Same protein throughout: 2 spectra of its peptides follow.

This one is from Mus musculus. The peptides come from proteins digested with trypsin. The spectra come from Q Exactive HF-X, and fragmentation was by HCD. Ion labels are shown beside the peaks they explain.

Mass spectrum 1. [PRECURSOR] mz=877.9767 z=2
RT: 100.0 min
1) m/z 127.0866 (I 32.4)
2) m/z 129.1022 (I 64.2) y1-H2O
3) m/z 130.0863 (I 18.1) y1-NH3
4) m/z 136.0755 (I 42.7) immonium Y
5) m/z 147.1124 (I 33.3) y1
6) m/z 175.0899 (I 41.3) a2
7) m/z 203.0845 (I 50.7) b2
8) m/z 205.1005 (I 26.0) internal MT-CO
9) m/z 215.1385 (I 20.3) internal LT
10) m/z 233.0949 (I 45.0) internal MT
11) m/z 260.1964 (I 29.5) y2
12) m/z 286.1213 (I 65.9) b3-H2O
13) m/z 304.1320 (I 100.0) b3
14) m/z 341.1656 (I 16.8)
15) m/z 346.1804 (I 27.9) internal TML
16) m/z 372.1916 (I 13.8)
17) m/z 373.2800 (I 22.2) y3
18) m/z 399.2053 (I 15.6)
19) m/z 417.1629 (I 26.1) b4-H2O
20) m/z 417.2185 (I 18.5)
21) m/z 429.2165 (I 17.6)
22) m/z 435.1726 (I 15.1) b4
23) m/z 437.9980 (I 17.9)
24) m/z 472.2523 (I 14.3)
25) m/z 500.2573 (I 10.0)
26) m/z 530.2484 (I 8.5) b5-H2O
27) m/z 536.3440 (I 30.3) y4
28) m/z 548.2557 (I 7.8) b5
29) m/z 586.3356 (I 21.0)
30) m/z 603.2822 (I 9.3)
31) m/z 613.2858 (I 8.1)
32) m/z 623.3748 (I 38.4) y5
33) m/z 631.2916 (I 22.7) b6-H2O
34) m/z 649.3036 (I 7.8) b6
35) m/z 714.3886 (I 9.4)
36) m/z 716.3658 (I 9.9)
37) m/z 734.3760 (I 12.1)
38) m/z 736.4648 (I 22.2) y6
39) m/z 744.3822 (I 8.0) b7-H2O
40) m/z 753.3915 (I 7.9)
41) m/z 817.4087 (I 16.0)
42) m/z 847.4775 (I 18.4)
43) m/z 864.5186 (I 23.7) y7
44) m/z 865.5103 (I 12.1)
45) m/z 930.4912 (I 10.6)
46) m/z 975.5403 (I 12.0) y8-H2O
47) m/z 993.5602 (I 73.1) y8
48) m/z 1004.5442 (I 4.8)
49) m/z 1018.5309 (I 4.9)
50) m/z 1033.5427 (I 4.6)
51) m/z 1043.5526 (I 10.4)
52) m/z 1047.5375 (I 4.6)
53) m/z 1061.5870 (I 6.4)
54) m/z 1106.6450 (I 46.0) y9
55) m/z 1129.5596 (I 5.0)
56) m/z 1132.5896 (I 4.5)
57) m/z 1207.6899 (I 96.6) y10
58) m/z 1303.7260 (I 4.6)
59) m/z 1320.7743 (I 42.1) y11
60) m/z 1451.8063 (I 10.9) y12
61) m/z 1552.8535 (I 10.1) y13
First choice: AMTMLTIEQLSYLLK (99%)

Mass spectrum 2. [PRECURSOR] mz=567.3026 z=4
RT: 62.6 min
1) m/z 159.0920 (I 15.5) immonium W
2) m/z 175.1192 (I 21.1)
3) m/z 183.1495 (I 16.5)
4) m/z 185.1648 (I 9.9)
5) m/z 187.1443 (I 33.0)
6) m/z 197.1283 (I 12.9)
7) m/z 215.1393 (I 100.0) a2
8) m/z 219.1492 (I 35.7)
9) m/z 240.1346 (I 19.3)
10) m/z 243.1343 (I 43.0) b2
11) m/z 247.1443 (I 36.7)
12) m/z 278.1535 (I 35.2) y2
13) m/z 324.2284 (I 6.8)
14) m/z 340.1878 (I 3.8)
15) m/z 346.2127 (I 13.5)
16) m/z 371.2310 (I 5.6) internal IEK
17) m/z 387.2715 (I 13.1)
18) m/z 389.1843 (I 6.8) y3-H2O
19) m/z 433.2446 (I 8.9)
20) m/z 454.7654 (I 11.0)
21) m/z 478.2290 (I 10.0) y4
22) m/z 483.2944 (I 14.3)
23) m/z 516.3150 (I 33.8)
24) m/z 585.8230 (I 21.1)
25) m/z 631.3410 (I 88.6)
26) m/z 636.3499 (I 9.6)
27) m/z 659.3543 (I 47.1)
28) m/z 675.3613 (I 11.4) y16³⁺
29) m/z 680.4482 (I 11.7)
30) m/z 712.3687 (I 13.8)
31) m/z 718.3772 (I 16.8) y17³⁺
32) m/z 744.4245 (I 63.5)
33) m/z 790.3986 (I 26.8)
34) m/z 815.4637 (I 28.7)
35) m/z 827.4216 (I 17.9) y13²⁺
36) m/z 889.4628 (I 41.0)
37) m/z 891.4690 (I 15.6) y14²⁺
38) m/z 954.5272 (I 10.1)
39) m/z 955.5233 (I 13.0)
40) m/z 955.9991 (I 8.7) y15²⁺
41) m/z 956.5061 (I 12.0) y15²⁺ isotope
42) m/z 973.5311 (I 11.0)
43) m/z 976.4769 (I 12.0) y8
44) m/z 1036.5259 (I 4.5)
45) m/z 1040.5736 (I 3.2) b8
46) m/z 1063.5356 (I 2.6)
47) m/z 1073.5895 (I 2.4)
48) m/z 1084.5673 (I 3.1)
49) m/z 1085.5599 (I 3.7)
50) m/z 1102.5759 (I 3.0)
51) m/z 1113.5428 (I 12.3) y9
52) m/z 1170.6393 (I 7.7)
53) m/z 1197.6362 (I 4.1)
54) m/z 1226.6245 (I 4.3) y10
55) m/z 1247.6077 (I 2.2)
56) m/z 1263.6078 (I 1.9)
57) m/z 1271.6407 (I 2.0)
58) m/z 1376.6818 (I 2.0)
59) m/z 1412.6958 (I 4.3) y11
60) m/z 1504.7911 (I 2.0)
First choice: IEIEKLQWLHQQELAEMK (99%)
Likely co-fragmented peptide: SGKPILEGTALDEVLR/3 at m/z 566.65, with 175.1192 (y1); 387.2715 (y3); 483.2944 (b5); 516.3150 (y4); 631.3410 (y5); 744.4245 (y6); 815.4637 (y7); 954.5272 (b10); 973.5311 (y9); 1102.5759 (y10)

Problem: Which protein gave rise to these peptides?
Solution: Protein kinase C binding protein 1 (Zmynd8, Q80Y82).

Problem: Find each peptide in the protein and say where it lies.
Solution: AMTMLTIEQLSYLLK (169-183), IEIEKLQWLHQQELAEMK (1001-1018).

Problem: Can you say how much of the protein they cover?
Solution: The peptides cover 33 of the 1255 residues, i.e. 3%.